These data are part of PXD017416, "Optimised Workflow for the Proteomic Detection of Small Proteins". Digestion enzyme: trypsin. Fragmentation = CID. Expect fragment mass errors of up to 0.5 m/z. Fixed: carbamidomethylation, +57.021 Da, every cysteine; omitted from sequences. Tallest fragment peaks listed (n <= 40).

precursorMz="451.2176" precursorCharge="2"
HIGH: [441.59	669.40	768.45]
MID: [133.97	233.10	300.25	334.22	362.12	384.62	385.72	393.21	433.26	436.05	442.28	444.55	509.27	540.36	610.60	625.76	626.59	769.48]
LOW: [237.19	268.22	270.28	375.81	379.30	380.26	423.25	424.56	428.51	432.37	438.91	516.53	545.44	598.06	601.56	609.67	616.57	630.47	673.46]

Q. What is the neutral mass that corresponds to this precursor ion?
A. By the relation M = (m/z − 1.00728) × 2, M is 900.421 Da.

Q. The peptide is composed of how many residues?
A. Residues: 7.

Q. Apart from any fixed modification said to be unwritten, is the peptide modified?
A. No reportable modification.

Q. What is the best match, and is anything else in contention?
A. KYTFEVD [99%]

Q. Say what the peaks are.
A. {"y1": 133.97, "y2": 233.10, "y3": 362.12, "b6^2": 384.62, "b3": 393.21, "p-18^2": 442.28, "y4": 509.27, "b4": 540.36, "b5": 669.40, "b6": 768.45, "b6+i": 769.48}